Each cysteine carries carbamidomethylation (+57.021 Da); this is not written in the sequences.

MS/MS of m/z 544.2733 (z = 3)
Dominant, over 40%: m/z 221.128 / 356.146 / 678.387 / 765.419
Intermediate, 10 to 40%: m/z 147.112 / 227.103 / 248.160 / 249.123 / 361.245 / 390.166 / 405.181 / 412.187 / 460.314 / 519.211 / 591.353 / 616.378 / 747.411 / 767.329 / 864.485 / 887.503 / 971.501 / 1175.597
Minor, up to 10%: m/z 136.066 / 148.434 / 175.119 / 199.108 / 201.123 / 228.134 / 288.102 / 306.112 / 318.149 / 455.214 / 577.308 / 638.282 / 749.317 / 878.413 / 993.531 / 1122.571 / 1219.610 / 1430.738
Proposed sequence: TFYPEEVSSMVLTK (99%)
PTMs: none
Monoisotopic mass: 1629.7960 Da
Matched intensity: 81%
Cleavages seen: 12 of 13
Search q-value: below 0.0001
Observed mass: 1629.798 Da
Order not fixed by the main ion series: T1-F2
Labelled peaks: 147.112 [y1], 199.108 [int PE-CO], 221.128 [a2], 227.103 [int PE], 248.160 [y2], 249.123 [b2], 288.102 [int SSM-H2O], 306.112 [int SSM], 318.149 [int SMV], 356.146 [int PEE], 361.245 [y3], 390.166 [int YPE], 405.181 [int VSSM], 412.187 [b3], 455.214 [int PEEV], 460.314 [y4], 519.211 [int YPEE], 591.353 [y5], 638.282 [b5], 678.387 [y6], 747.411 [y7-H2O], 749.317 [b6-H2O], 765.419 [y7], 767.329 [b6], 864.485 [y8], 993.531 [y9], 1122.571 [y10], 1219.610 [y11]

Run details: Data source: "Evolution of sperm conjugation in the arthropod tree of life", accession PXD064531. Recorded for this sample: organism: Cuerna striata; material: spermatostyles (pooled from several males); extract: SDS-PAGE gel slice, in-gel tryptic digest; fraction: gel slice 2. The digest was prepared with trypsin. Mass spectrometer used: Orbitrap Fusion Lumos.